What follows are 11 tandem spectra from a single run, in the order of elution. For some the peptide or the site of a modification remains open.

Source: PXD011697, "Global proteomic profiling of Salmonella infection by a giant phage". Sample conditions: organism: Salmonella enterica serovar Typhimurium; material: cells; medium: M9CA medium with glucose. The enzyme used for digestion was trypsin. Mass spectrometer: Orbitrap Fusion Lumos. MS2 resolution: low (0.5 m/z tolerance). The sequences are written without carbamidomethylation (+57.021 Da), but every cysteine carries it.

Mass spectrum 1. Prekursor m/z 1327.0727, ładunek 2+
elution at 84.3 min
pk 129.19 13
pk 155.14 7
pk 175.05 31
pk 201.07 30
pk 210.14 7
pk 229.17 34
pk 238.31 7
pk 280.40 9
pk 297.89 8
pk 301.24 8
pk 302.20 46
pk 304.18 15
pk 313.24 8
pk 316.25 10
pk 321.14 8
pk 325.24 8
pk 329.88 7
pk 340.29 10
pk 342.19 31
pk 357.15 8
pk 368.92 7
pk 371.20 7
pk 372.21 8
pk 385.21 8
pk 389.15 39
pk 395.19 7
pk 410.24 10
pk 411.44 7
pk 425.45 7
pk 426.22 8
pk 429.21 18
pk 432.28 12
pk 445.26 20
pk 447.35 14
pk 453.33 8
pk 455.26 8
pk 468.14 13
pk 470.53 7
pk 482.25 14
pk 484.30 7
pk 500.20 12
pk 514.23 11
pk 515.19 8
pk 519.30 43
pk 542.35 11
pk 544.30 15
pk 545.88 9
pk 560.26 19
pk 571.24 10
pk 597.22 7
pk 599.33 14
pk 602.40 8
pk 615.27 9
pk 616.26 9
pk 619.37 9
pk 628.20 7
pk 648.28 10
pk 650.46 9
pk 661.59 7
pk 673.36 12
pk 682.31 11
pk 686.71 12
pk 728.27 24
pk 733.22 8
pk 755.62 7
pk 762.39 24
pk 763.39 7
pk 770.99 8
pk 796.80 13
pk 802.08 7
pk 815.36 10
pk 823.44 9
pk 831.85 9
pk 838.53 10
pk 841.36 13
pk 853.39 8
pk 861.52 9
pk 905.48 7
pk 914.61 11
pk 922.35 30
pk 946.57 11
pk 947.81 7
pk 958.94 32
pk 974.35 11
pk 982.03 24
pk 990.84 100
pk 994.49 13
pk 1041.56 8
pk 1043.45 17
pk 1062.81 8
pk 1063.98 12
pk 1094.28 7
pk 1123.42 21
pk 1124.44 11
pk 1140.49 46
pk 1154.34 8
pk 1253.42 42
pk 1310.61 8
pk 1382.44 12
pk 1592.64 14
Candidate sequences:
#1 DILSDEPGM(+15.99)SPLEIW(+31.99)CNESQER [90%]
Identified fragments: 175.05 y1; 304.18 y2; 432.28 y3; 519.30 y4; 648.28 y5; 762.39 y6; 922.35 y7; 1140.49 y8; 1253.42 y9; 1382.44 y10; 1592.64 y12; 796.80 y12^2; 990.84 y16^2; 229.17 b2; 342.19 b3; 429.21 b4; 544.30 b5; 673.36 b6; 974.35 b9; 1123.42 y8-NH3; 1043.45 b10-H2O; 201.07 a2; 763.39 y6 M+1; 1124.44 y8-NH3 M+1

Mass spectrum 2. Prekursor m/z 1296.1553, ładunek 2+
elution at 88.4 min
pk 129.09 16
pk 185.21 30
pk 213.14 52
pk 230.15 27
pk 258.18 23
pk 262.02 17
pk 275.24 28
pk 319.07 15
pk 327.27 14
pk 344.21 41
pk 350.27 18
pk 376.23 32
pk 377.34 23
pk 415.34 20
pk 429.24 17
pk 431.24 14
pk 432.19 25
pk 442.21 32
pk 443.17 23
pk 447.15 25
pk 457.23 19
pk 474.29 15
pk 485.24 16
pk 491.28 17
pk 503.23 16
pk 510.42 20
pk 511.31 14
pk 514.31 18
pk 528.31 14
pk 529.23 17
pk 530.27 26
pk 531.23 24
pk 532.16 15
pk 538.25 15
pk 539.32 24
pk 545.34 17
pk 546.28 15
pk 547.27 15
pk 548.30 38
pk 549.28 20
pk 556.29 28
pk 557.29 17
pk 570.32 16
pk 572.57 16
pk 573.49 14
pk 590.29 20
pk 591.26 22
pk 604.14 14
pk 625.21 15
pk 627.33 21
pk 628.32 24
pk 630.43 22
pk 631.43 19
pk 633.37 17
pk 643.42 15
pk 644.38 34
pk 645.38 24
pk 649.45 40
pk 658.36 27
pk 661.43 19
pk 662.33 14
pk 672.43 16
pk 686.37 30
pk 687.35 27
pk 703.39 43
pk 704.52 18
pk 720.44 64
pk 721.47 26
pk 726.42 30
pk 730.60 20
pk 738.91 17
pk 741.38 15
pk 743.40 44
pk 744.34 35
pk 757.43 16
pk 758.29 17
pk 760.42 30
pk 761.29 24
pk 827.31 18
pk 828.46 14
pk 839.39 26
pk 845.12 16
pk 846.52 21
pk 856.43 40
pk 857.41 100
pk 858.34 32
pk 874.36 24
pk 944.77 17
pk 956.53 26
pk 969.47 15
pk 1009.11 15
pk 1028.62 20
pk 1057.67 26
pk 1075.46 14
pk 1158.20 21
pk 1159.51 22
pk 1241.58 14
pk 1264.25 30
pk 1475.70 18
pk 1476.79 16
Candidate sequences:
#1 VINDN(+0.98)FGIIEGLM(+15.99)TTVHATTATQK [85%]
Identified fragments: 275.24 y2; 376.23 y3; 447.15 y4; 548.30 y5; 649.45 y6; 720.44 y7; 857.41 y8; 956.53 y9; 1057.67 y10; 1475.70 y14; 213.14 b2; 327.27 b3; 442.21 b4; 557.29 b5; 874.36 b8; 129.09 y1-H2O; 258.18 y2-NH3; 429.24 y4-H2O; 530.27 y5-H2O; 703.39 y7-NH3; 539.32 b5-H2O; 686.37 b6-H2O; 743.40 b7-H2O; 856.43 b8-H2O; 969.47 b9-H2O; 185.21 a2; 529.23 a5; 846.52 a8; 704.52 y7-NH3 M+1; 721.47 y7 M+1; 858.34 y8 M+1; 1476.79 y14 M+1

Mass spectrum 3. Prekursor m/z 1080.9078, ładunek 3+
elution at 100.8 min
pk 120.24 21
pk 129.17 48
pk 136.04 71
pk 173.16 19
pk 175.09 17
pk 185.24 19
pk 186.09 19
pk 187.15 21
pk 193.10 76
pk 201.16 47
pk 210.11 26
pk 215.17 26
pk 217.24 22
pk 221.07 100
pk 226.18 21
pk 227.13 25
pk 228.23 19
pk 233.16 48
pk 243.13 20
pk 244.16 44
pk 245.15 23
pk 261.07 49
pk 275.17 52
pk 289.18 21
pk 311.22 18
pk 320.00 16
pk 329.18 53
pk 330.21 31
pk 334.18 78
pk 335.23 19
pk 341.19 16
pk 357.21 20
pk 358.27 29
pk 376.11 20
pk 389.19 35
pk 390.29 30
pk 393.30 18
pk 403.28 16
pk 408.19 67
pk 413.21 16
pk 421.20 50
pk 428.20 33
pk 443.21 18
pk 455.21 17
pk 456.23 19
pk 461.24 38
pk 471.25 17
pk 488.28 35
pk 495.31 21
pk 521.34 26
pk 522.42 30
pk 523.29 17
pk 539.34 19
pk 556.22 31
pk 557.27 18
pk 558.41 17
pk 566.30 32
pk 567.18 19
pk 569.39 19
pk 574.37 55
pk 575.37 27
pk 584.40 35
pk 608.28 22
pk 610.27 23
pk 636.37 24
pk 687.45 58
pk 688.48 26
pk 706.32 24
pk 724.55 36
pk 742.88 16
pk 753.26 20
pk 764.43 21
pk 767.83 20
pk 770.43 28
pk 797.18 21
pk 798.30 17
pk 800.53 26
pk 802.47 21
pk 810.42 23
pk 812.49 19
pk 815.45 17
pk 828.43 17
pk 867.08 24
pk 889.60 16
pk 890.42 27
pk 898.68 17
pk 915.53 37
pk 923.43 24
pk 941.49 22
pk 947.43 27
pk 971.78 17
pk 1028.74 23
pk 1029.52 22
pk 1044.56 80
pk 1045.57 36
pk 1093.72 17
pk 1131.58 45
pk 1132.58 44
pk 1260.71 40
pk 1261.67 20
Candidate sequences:
#1 GYLSPYFIN(+0.98)KPETGAVELESPFILLADKK [30%]
#2 GYLSPYFINKPETGAVELESPFILLADKK as its M+1 isotope [10%]
A deamidated peptide is hard to tell from a heavier isotope of the unmodified one.
Identified fragments (top candidate): 275.17 y2; 461.24 y4; 574.37 y5; 687.45 y6; 800.53 y7; 1044.56 y9; 1131.58 y10; 566.30 y10^2; 1260.71 y11; 221.07 b2; 334.18 b3; 421.20 b4; 941.49 b8; 129.17 y1-H2O; 443.21 y4-H2O; 923.43 b8-H2O; 193.10 a2; 136.04 imm. Y; 575.37 y5 M+1; 688.48 y6 M+1; 1045.57 y9 M+1; 1261.67 y11 M+1

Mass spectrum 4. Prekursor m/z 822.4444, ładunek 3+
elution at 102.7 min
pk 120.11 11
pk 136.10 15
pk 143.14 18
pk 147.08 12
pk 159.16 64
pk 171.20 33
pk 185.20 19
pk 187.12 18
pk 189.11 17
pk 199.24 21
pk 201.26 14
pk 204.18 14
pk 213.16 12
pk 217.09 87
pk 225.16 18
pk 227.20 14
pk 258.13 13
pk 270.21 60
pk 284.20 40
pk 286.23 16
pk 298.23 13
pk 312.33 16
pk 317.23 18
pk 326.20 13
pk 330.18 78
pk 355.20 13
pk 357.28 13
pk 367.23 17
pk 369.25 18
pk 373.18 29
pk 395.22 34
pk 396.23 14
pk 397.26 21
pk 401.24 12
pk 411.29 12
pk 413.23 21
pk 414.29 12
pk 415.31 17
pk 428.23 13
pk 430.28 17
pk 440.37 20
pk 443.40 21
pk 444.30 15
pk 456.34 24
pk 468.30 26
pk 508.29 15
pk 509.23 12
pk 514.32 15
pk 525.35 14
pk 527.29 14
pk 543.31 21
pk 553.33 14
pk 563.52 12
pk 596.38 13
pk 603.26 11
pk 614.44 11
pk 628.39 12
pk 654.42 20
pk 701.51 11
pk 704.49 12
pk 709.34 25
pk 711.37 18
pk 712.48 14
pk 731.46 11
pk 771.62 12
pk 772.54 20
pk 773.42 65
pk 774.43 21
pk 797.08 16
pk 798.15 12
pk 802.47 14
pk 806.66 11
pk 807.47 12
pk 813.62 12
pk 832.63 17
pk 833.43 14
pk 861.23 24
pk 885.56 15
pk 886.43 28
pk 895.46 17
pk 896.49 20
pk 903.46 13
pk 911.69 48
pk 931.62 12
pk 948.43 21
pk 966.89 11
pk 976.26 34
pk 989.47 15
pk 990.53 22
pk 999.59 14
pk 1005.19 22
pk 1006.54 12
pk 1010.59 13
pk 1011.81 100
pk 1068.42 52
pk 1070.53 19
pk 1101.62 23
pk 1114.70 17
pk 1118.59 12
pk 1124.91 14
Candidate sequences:
#1 SEIIAETGAGQ(+0.98)HGVASALASALLGLK [60%]
#2 SEIIAETGAGQHGVASALASALLGLK as its M+1 isotope [15%]
A deamidated peptide is hard to tell from a heavier isotope of the unmodified one.
Identified fragments (top candidate): 147.08 y1; 317.23 y3; 159.16 y3^2; 430.28 y4; 543.31 y5; 614.44 y6; 701.51 y7; 772.54 y8; 885.56 y9; 1114.70 y12; 704.49 y15^2; 976.26 y21^2; 1011.81 y22^2; 1068.42 y23^2; 217.09 b2; 330.18 b3; 514.32 b5; 189.11 a2; 443.40 b4 or y9^2

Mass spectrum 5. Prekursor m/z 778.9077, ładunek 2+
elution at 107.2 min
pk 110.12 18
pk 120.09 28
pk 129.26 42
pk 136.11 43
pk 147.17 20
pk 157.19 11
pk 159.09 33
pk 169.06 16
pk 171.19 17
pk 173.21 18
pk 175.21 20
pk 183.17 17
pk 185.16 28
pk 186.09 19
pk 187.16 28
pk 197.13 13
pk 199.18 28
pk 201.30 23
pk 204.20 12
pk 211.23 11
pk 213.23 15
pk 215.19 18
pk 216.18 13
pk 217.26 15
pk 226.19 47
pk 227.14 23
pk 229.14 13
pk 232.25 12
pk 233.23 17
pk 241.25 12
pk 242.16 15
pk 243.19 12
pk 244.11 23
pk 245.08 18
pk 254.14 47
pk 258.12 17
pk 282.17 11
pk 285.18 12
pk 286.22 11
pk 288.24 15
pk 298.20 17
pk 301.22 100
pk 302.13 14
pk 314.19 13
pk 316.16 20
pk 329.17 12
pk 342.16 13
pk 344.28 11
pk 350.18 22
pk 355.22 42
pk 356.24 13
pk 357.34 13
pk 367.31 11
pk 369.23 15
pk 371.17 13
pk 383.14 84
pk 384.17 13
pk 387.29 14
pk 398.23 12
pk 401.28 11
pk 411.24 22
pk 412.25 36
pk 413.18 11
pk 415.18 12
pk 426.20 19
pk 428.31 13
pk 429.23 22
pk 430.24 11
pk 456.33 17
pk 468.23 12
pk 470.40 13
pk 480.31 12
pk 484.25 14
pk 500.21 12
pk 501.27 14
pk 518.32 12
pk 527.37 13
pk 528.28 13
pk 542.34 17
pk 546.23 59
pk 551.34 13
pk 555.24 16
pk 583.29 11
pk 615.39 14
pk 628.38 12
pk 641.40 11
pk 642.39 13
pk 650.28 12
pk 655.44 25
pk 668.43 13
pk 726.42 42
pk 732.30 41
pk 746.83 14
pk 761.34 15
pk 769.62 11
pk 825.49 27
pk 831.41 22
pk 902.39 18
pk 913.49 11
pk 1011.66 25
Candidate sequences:
#1 GN(-17.03)VEYWVALIQPGK [70%]
Identified fragments: 147.17 y1; 204.20 y2; 301.22 y3; 429.23 y4; 542.34 y5; 655.44 y6; 726.42 y7; 825.49 y8; 1011.66 y9; 254.14 b3; 383.14 b4; 546.23 b5; 732.30 b6; 831.41 b7; 902.39 b8; 187.16 y2-NH3; 411.24 y4-H2O; 412.25 y4-NH3; 528.28 b5-H2O; 226.19 a3; 355.22 a4; 136.11 imm. Y; 159.09 imm. W; 384.17 b4 M+1; 413.18 y4-NH3 M+1

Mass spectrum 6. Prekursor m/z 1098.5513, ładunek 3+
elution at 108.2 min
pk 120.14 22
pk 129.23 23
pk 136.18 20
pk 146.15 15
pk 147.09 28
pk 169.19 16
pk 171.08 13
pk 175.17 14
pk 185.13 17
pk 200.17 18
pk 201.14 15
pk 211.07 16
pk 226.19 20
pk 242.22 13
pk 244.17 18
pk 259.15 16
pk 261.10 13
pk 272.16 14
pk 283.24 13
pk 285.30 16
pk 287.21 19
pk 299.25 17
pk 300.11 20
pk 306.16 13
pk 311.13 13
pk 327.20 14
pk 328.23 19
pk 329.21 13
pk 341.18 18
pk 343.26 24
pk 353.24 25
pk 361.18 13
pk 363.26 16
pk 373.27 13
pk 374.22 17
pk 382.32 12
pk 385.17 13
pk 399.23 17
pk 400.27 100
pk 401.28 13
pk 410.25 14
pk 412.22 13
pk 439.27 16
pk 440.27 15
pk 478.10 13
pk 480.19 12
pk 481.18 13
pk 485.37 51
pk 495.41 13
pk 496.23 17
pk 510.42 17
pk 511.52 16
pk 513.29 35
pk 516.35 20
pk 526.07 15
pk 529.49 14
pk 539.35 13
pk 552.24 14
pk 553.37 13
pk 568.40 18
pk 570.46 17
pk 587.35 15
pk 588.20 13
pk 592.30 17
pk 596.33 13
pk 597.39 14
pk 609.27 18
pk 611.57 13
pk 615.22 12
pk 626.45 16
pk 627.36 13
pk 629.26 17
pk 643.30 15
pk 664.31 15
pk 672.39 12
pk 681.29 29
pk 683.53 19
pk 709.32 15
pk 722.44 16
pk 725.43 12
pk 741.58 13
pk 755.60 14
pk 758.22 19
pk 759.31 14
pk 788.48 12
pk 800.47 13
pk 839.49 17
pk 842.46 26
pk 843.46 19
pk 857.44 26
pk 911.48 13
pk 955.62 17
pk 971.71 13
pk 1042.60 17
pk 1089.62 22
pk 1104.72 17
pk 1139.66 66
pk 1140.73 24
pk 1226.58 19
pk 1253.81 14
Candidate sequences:
#1 GVSFFN(+0.98)SVGGNIVAQVTGMGDNPSLSELIGPVK as its M+2 isotope [45%]
#2 GVSFFNSVGGNVVAQVTGM(+15.99)GDNPSLSELIGPVK as its M+1 isotope [30%]
#3 GVSFFNSVGGN(+0.98)IVAQVTGMGDNPSLSELIGPVK as its M+2 isotope [10%]
Identified fragments (top candidate): 147.09 y1; 343.26 y3; 400.27 y4; 513.29 y5; 626.45 y6; 755.60 y7; 842.46 y8; 955.62 y9; 1042.60 y10; 1139.66 y11; 1253.81 y12; 971.71 y19^2; 244.17 b3; 120.14 imm. F; 401.28 y4 M+1; 1140.73 y11 M+1

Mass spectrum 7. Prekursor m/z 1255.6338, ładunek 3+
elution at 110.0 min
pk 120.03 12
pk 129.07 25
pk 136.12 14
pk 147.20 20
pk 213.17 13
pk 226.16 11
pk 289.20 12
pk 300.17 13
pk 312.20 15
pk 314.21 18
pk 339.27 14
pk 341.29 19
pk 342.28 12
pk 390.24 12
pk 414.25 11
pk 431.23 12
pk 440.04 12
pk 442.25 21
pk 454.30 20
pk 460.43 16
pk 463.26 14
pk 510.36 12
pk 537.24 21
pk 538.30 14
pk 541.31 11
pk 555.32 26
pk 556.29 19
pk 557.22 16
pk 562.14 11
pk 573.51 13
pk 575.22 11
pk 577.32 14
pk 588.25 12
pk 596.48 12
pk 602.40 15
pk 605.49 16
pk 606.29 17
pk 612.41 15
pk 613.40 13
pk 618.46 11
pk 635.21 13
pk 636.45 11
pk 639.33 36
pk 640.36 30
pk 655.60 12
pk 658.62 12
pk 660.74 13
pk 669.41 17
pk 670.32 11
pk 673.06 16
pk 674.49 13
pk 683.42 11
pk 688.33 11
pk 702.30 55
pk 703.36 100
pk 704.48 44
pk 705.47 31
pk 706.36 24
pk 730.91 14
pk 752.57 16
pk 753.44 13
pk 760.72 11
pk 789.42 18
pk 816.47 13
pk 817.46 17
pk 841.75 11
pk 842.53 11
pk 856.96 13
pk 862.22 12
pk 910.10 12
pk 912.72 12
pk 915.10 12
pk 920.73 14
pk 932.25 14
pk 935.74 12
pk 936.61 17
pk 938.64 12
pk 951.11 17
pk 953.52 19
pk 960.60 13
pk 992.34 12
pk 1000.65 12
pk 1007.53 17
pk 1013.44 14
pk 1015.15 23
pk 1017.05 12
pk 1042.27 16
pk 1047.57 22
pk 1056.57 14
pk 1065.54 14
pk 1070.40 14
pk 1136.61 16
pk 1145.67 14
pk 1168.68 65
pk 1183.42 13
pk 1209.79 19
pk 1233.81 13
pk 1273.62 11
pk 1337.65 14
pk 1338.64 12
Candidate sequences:
#1 TPDKLFSFAETAEENGYQVIIAGAGGAAHLPGM(+15.99)IAAK as its M+3 isotope [90%]
#2 TPDKLFSFAETAEEN(+0.98)GYQVIIAGAGGAAHLPGM(+15.99)IAAK as its M+2 isotope [10%]
A deamidated peptide is hard to tell from a heavier isotope of the unmodified one.
Identified fragments (top candidate): 147.20 y1; 289.20 y3; 606.29 y6; 703.36 y7; 816.47 y8; 953.52 y9; 1209.79 y13; 605.49 y13^2; 1337.65 y15; 314.21 b3; 442.25 b4; 555.32 b5; 702.30 b6; 789.42 b7; 1007.53 b9; 1136.61 b10; 951.11 b17^2; 129.07 y1-H2O; 1168.68 b21-H2O^2; 414.25 a4; 120.03 imm. F; 136.12 imm. Y; 704.48 y7 M+1; 1338.64 y15 M+1

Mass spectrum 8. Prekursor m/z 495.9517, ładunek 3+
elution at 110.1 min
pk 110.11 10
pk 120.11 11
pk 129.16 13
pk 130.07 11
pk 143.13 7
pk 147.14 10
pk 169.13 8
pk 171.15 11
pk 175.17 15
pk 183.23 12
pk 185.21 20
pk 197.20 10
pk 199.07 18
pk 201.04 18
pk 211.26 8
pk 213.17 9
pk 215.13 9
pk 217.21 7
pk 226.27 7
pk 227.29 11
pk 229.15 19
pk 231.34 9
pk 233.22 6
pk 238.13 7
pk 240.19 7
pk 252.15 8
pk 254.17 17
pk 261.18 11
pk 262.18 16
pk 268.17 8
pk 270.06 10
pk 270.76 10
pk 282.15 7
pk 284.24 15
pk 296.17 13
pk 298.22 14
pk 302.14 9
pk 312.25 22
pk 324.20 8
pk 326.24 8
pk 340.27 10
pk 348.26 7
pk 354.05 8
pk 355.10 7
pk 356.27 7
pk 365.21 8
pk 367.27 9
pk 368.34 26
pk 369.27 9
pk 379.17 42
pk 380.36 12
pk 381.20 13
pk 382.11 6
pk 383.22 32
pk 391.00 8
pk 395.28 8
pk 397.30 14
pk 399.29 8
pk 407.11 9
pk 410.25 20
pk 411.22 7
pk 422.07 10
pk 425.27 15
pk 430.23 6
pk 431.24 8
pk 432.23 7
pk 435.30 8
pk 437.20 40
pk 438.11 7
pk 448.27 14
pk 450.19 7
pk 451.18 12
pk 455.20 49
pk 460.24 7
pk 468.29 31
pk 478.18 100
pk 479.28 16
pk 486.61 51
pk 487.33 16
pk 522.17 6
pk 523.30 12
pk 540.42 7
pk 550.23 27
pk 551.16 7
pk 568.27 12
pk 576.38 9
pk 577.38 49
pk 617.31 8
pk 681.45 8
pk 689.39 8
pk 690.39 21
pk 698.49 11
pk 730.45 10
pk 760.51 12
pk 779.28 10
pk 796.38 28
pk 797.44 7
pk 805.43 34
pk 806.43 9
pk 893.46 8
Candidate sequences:
#1 (+26.02)-LGGNSLLDLVVFGR [90%]
Identified fragments: 175.17 y1; 379.17 y3; 478.18 y4; 577.38 y5; 690.39 y6; 805.43 y7; 197.20 b2; 254.17 b3; 568.27 b6; 681.45 b7; 796.38 b8; 215.13 y2-NH3; 437.20 b5-H2O; 550.23 b6-H2O; 169.13 a2; 455.20 b5 or b9^2; 120.11 imm. F; 380.36 y3 M+1; 479.28 y4 M+1; 551.16 b6-H2O M+1; 797.44 b8 M+1; 806.43 y7 M+1

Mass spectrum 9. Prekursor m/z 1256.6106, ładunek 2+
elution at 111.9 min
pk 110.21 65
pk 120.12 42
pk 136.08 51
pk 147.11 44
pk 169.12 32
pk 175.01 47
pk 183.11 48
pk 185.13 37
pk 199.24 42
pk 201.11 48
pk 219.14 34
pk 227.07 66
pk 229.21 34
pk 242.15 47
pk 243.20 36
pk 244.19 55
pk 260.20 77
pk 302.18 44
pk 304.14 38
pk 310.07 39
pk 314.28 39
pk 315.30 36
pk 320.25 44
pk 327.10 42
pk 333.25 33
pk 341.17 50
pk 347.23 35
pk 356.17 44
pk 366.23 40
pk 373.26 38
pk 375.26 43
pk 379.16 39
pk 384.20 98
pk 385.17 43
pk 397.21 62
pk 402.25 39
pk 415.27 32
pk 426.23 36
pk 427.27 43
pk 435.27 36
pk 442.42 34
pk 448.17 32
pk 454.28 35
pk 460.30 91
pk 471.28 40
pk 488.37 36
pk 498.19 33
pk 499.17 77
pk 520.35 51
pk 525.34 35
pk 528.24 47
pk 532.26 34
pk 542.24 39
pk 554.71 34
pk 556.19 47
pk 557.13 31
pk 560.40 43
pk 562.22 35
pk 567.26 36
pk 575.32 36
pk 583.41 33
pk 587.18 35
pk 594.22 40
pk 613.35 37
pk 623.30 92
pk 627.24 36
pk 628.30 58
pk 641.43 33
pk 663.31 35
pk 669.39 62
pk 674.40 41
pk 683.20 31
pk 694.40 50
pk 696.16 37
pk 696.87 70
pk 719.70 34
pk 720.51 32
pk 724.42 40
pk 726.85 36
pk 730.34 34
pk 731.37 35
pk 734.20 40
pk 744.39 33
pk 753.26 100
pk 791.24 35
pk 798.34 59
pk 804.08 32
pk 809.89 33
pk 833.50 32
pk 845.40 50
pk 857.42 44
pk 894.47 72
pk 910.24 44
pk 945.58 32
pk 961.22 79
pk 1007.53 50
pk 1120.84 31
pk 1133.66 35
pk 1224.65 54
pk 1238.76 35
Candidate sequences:
#1 M(+15.99)VHN(+0.98)GIEYGDMQLIAEAYSLLK [95%]
Identified fragments: 147.11 y1; 260.20 y2; 373.26 y3; 460.30 y4; 623.30 y5; 694.40 y6; 894.47 y8; 1007.53 y9; 384.20 b3; 499.17 b4; 556.19 b5; 798.34 b7; 242.15 y2-H2O; 120.12 a1; 219.14 a2; 356.17 a3; 110.21 imm. H; 136.08 imm. Y

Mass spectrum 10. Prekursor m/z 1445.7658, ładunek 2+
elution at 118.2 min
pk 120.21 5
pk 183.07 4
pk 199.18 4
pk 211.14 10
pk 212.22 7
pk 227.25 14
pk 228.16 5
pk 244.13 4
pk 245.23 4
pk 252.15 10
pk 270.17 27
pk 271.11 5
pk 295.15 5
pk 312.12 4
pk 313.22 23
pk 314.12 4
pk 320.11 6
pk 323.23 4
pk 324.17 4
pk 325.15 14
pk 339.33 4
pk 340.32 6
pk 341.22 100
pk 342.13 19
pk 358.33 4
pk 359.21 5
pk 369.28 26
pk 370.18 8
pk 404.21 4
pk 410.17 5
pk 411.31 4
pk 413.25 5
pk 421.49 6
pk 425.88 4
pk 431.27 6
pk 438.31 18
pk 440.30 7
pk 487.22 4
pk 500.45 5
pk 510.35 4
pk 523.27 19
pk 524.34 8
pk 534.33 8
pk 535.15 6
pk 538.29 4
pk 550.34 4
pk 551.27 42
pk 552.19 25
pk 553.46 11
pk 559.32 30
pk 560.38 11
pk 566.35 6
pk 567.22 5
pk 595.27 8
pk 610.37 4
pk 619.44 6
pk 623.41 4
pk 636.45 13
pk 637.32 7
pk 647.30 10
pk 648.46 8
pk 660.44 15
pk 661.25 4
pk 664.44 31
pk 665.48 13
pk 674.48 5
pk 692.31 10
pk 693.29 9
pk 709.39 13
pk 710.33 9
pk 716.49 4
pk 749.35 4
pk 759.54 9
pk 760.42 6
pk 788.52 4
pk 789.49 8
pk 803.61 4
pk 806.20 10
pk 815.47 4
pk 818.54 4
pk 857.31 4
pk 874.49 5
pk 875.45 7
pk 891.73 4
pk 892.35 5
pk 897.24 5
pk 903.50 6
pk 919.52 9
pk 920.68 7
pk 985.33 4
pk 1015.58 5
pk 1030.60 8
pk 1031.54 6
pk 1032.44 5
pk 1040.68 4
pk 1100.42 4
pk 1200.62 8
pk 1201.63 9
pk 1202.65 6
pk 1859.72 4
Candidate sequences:
#1 (+42.01)-LNVPENPIIPFIEGDGIGVDVTPAMLK [90%]
Identified fragments: 559.32 y5; 660.44 y6; 759.54 y7; 874.49 y8; 1030.60 y10; 1200.62 y12; 270.17 b2; 369.28 b3; 595.27 b5; 709.39 b6; 919.52 b8; 252.15 b2-H2O; 692.31 b6-NH3; 788.52 b7-H2O; 789.49 b7-NH3; 1015.58 b9-NH3; 341.22 a3; 438.31 a4; 120.21 imm. F; 370.18 b3 M+1; 560.38 y5 M+1; 661.25 y6 M+1; 760.42 y7 M+1; 1031.54 y10 M+1

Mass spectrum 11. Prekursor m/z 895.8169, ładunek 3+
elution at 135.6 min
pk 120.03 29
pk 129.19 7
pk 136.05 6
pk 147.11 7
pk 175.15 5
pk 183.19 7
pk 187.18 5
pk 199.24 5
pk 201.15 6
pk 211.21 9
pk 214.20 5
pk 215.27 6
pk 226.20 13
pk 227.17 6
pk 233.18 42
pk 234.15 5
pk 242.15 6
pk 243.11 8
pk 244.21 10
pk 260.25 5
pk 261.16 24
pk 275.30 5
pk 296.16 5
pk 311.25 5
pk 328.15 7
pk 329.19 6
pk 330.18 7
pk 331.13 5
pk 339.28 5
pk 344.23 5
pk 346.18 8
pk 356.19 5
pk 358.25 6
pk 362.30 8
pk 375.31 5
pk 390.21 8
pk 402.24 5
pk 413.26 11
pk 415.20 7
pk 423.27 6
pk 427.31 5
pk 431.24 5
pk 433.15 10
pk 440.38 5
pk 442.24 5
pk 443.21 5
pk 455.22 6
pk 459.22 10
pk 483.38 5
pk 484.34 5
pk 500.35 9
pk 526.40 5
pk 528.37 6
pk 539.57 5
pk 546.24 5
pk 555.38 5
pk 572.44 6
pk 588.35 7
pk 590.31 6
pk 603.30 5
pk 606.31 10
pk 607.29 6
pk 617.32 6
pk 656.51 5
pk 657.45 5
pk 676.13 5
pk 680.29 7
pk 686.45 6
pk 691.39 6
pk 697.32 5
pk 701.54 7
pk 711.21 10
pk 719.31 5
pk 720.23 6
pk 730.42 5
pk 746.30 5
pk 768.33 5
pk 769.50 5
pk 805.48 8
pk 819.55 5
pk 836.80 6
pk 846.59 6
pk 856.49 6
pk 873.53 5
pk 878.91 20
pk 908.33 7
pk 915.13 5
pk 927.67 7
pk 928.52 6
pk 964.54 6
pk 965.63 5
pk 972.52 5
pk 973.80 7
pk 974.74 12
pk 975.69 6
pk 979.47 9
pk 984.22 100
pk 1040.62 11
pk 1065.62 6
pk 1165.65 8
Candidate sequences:
#1 FLETDIPLFGICLGHQ(+0.98)LLALASGAK [95%]
Identified fragments: 147.11 y1; 433.15 y5; 546.24 y6; 617.32 y7; 730.42 y8; 972.52 y10; 805.48 y16^2; 878.91 y17^2; 984.22 y19^2; 1040.62 y20^2; 261.16 b2; 390.21 b3; 606.31 b5; 719.31 b6; 201.15 y2-NH3; 344.23 y4-H2O; 415.20 y5-H2O; 243.11 b2-H2O; 233.18 a2; 120.03 imm. F